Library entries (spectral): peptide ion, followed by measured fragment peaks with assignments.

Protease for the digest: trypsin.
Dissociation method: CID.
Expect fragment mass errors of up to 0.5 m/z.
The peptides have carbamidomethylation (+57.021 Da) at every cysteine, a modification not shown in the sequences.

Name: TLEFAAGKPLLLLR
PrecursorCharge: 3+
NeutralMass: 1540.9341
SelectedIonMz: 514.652
mz: [187.1, 215.1, 229.1, 244.0, 272.2, 297.5, 341.0, 341.9, 344.1, 357.1, 358.2, 359.8, 362.9, 372.0, 400.3, 401.1, 403.3, 411.2, 413.0, 417.2, 426.5, 432.1, 433.0, 435.1, 437.7, 452.1, 453.1, 455.3, 456.0, 457.2, 458.2, 461.8, 462.9, 470.2, 471.2, 476.6, 478.1, 479.2, 480.0, 481.1, 483.1, 484.4, 485.4, 486.5, 491.0, 491.7, 492.6, 493.7, 494.3, 495.0, 496.2, 497.1, 498.1, 500.9, 501.7, 502.7, 503.6, 505.1, 506.0, 506.9, 507.9, 508.7, 526.4, 540.9, 557.4, 558.2, 562.2, 563.2, 584.1, 593.3, 597.9, 600.0, 601.0, 623.9, 625.4, 627.7, 633.3, 634.4, 646.5, 655.3, 656.2, 657.5, 664.7, 665.8, 669.5, 670.4, 671.6, 679.3, 685.4, 689.6, 697.7, 721.1, 724.5, 725.6, 796.3, 798.4, 799.4, 800.4, 818.4, 819.5]
intensity: [8, 5, 3, 1, 1, 2, 1, 3, 1, 2, 3, 2, 7, 2, 3, 2, 1, 2, 2, 1, 2, 1, 6, 1, 2, 2, 2, 6, 2, 2, 2, 3, 2, 3, 2, 2, 3, 4, 2, 3, 2, 2, 2, 2, 8, 1, 1, 4, 1, 4, 7, 8, 3, 2, 1, 5, 1, 11, 9, 1, 6, 5, 10, 1, 1, 2, 3, 1, 1, 2, 1, 15, 2, 1, 2, 1, 3, 2, 1, 2, 2, 2, 100, 3, 2, 5, 5, 1, 1, 1, 1, 4, 4, 2, 1, 2, 2, 2, 1, 1]
ann: ["a2", "b2", null, null, null, null, null, null, null, null, null, null, null, null, null, null, null, null, null, null, null, null, null, null, null, null, null, "y8++", null, null, null, null, null, null, null, null, null, null, null, null, null, null, null, null, "y9++", null, null, null, null, null, null, null, null, null, null, null, null, null, null, null, null, null, "y10++", null, null, null, "b5", "b5 13C", null, null, null, "y11++", null, null, null, null, "b6", null, null, null, null, null, "y12++", null, null, null, null, null, null, null, null, "y13++", "y6", "y6 13C", null, null, null, null, null, null]
Match confidence: very strong

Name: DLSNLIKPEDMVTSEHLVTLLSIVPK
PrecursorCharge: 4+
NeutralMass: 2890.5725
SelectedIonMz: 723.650
mz: [244.1, 365.4, 394.1, 456.4, 478.7, 540.5, 543.3, 544.3, 584.3, 595.0, 598.1, 610.1, 622.6, 638.0, 642.5, 647.0, 656.4, 657.5, 660.4, 665.1, 666.0, 666.6, 669.8, 674.2, 675.1, 678.5, 692.8, 696.2, 702.5, 703.3, 704.0, 706.4, 707.3, 708.9, 711.2, 711.8, 714.6, 740.2, 746.3, 760.9, 765.2, 769.2, 771.7, 778.0, 783.9, 806.7, 808.4, 812.7, 813.5, 818.9, 819.6, 821.9, 829.3, 832.9, 837.7, 844.4, 870.6, 871.6, 875.1, 877.7, 878.5, 882.5, 883.9, 884.5, 888.8, 889.6, 893.4, 900.1, 916.2, 922.4, 924.1, 925.6, 930.3, 946.5, 953.8, 962.5, 963.3, 970.6, 1002.4, 1003.3, 1006.0, 1011.9, 1012.7, 1025.0, 1026.3, 1034.4, 1053.2, 1054.3, 1056.1, 1062.1, 1063.0, 1111.0, 1119.2, 1120.0, 1123.2, 1210.4, 1219.6, 1256.6, 1323.6, 1392.8]
intensity: [5, 5, 6, 12, 5, 10, 28, 5, 12, 9, 9, 5, 5, 9, 7, 8, 29, 16, 5, 15, 17, 9, 5, 12, 8, 13, 7, 25, 13, 7, 6, 8, 6, 12, 12, 8, 52, 49, 34, 7, 5, 38, 5, 14, 84, 5, 6, 20, 6, 11, 9, 14, 5, 9, 7, 22, 8, 9, 15, 9, 7, 6, 6, 5, 100, 28, 8, 7, 6, 6, 5, 5, 24, 9, 8, 18, 6, 11, 5, 8, 7, 33, 11, 7, 6, 6, 26, 8, 6, 28, 8, 7, 27, 6, 5, 10, 6, 10, 5, 7]
ann: ["y2", null, null, "y4", null, null, "y5", "y5 13C", null, null, null, null, null, null, null, null, "y6 or b6", null, null, null, null, null, null, null, null, "b12++", null, null, null, null, null, null, null, null, null, null, null, "y20-H2O+++ or b20-H2O+++", "y20+++ or b20+++", null, null, "y14++", null, null, "y21+++ or b21+++", null, null, "b22+++", null, "y15++", null, null, null, null, null, null, "y8", null, "y16-H2O++", null, null, null, "y16++", null, "y24+++", null, null, null, null, null, null, null, null, null, null, null, null, null, null, null, "y18++", "b18++", null, null, null, null, "b19-H2O++", null, null, "b19++", null, null, null, null, null, null, null, "b11", null, null]
Match confidence: very strong

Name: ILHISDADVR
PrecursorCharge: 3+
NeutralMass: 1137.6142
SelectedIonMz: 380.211
mz: [175.1, 178.1, 185.1, 186.0, 187.1, 199.1, 200.1, 201.1, 212.3, 213.1, 214.1, 227.2, 230.5, 248.0, 265.2, 268.9, 270.1, 274.2, 275.2, 281.2, 282.8, 288.3, 315.3, 326.2, 327.6, 330.0, 331.6, 333.1, 337.8, 339.0, 340.3, 343.0, 344.1, 345.0, 347.1, 348.0, 353.2, 354.3, 357.3, 358.2, 360.2, 361.1, 361.9, 363.0, 364.1, 365.2, 366.1, 367.9, 369.0, 370.5, 371.3, 372.1, 374.2, 389.1, 390.1, 401.3, 404.0, 408.2, 409.1, 415.9, 424.3, 429.0, 430.0, 433.3, 434.2, 445.4, 446.3, 451.2, 455.3, 456.6, 457.4, 460.2, 461.4, 462.3, 463.2, 471.5, 474.2, 477.3, 501.2, 504.5, 513.4, 514.3, 515.3, 531.2, 532.2, 533.3, 546.3, 547.3, 548.3, 549.2, 564.1, 575.3, 590.3, 609.8, 637.3, 645.4, 646.3, 662.4, 679.3, 752.3]
intensity: [3, 2, 29, 3, 2, 3, 2, 2, 1, 33, 3, 4, 4, 7, 2, 4, 3, 28, 3, 2, 3, 4, 2, 3, 4, 2, 3, 2, 2, 2, 7, 2, 4, 3, 2, 2, 4, 2, 2, 2, 1, 7, 14, 8, 5, 1, 1, 4, 3, 9, 13, 3, 12, 7, 2, 9, 2, 11, 2, 3, 4, 6, 1, 17, 9, 5, 2, 2, 1, 5, 3, 4, 5, 4, 1, 1, 3, 3, 1, 2, 17, 26, 2, 3, 6, 4, 2, 100, 21, 2, 2, 4, 2, 2, 3, 1, 3, 1, 3, 2]
ann: ["y1", null, null, null, null, null, null, null, null, null, null, "b2", null, null, null, null, null, "y2", null, null, null, null, null, null, null, null, null, null, null, null, null, null, null, null, null, null, null, null, null, null, null, null, null, null, null, null, null, null, null, null, null, null, "precursor-H2O+++", "y3", "y3 13C", null, null, null, null, null, null, null, null, "b8++", null, null, null, null, null, null, null, "y4", null, null, null, null, null, "b4", null, null, "y9++", null, null, null, null, null, null, null, null, null, null, "y5", null, null, null, null, null, null, "b6", null]
Match confidence: very strong

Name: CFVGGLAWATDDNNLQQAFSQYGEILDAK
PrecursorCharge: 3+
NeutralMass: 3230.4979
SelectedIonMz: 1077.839
mz: [544.6, 645.4, 705.4, 726.4, 738.3, 745.3, 756.3, 761.2, 799.6, 872.3, 873.6, 877.3, 891.3, 892.3, 893.5, 906.3, 908.5, 912.3, 938.0, 945.5, 946.6, 947.7, 950.7, 959.9, 962.6, 966.5, 981.6, 982.6, 992.3, 995.5, 996.8, 1001.5, 1005.5, 1014.6, 1018.8, 1023.3, 1025.9, 1027.4, 1028.4, 1029.0, 1033.3, 1035.3, 1036.5, 1037.4, 1038.6, 1040.8, 1043.5, 1045.2, 1050.2, 1051.0, 1051.9, 1054.7, 1055.6, 1058.3, 1059.2, 1060.8, 1063.4, 1065.5, 1068.0, 1098.2, 1123.5, 1124.5, 1135.6, 1155.5, 1159.7, 1171.5, 1226.9, 1243.8, 1244.6, 1247.6, 1256.6, 1258.4, 1264.8, 1270.7, 1271.5, 1277.7, 1278.8, 1284.1, 1293.6, 1299.8, 1330.3, 1333.0, 1338.5, 1341.6, 1375.3, 1385.6, 1393.2, 1397.7, 1398.7, 1399.7, 1413.3, 1441.1, 1442.7, 1450.8, 1464.4, 1473.5, 1543.7, 1634.4, 1762.7, 1782.4]
intensity: [17, 17, 32, 30, 24, 43, 33, 17, 24, 15, 17, 15, 20, 15, 19, 16, 34, 16, 18, 24, 16, 23, 15, 18, 21, 16, 93, 35, 15, 30, 30, 26, 17, 19, 24, 20, 15, 15, 17, 16, 24, 16, 100, 19, 18, 18, 23, 53, 44, 27, 28, 23, 46, 19, 35, 89, 16, 21, 24, 19, 70, 37, 17, 24, 27, 21, 28, 59, 16, 18, 16, 17, 43, 42, 23, 22, 17, 18, 28, 15, 15, 25, 24, 22, 15, 32, 39, 72, 81, 40, 19, 17, 21, 38, 18, 16, 23, 20, 16, 15]
ann: [null, null, "b7", null, null, "y7", null, null, "y14++", null, null, null, null, null, null, null, "y8", null, null, null, null, null, null, null, null, null, "b18++", null, null, null, null, null, null, null, null, null, null, null, null, null, null, null, "y9", "y9 13C", null, null, null, null, null, null, null, null, null, null, null, null, null, null, null, null, "y10", "y10 13C", "y20++", null, null, null, null, null, null, null, null, null, null, "y11", "y11 13C", null, null, null, "b12", "y23++", null, null, null, "y12", null, null, null, null, null, null, "y26++", null, null, null, null, null, null, null, "b16", null]
Match confidence: very strong